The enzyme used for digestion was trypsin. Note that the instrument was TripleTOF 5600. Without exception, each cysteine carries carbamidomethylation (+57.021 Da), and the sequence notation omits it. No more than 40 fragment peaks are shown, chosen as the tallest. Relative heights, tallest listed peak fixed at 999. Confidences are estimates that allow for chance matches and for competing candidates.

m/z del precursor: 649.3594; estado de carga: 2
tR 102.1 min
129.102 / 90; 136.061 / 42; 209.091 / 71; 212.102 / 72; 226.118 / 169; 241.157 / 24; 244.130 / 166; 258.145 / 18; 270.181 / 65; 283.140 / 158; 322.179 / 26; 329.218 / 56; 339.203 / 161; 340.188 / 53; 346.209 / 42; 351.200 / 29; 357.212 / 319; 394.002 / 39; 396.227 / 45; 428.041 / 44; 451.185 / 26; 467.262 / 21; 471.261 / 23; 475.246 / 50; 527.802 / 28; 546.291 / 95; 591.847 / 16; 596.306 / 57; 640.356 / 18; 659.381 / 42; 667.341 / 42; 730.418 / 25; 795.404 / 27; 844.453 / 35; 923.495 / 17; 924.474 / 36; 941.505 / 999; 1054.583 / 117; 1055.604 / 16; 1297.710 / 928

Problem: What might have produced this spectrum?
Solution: {"DKIPNAIAEAQK": 0.99}

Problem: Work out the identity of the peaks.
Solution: 941.505 = y9; 1297.710 = parent; 357.212 = b3; 226.118 = b2-H2O; 244.130 = b2; 339.203 = b3-H2O; 283.140 = int(PNA); 1054.583 = y10; 546.291 = y5; 129.102 = y1-H2O; 212.102 = int(PN); 596.306 = int(PNAIAE); 329.218 = a3; 340.188 = b3-NH3; 475.246 = y4; 396.227 = int(IPNA); 659.381 = y6; 346.209 = y3; 924.474 = y9-NH3; 844.453 = y8; 527.802 = y10++; 730.418 = y7; 471.261 = y9++; 467.262 = int(PNAIA); 258.145 = y2-NH3; 640.356 = parent-H2O++; 923.495 = y9-H2O; 591.847 = y11++

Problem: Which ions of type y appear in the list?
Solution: y3, y4, y5, y6, y7, y8, y9, y10 and y11.

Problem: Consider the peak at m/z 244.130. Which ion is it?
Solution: What appears at m/z 244.130 is b2, namely the first 2 residues (DK), charge 1+.

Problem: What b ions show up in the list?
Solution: b2 and b3.